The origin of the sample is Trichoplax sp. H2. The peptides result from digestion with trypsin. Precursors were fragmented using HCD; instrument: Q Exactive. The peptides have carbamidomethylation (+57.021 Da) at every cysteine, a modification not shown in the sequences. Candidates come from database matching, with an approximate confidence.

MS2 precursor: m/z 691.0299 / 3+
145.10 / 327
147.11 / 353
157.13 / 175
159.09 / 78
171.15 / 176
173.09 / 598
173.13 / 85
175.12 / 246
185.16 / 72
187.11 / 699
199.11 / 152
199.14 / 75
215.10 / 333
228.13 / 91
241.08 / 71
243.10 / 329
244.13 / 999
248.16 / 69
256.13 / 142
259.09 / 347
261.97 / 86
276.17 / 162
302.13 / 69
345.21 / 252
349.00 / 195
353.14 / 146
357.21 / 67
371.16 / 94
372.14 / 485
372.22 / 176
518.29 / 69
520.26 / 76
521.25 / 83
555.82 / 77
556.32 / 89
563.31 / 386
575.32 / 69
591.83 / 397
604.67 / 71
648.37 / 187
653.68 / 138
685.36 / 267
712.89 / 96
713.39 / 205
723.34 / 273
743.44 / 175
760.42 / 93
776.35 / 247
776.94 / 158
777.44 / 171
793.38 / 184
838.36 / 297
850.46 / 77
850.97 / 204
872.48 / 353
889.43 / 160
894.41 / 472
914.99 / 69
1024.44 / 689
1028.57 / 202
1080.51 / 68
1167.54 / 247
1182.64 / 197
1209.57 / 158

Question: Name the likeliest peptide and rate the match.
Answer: [+42.0106]-AEEFKEIGPGVEIREPTK
Assignment confidence: near certain, 99%
Not ruled out: n/a

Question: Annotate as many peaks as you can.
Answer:
* 372.14 = b3
* 591.83 = y11++
* 563.31 = y10++
* 147.11 = y1
* 872.48 = y7
* 215.10 = a2
* 243.10 = b2
* 685.36 = precursor-NH3+++
* 345.21 = y3
* 776.35 = b6
* 1028.57 = y9
* 1182.64 = y11
* 648.37 = y12++
* 372.22 = y6++
* 743.44 = y6
* 777.44 = y14++ 13C
* 889.43 = b7
* 776.94 = y14++
* 712.89 = y13++
* 850.46 = y15++
* 248.16 = y2
* 518.29 = int FKEI
* 914.99 = y16++
Another precursor seems to contribute: TAAIWDFESGQR (2+), giving b2 173.09, y1 175.12, b3 244.13, b4 357.21, y6 723.34, y8 1024.44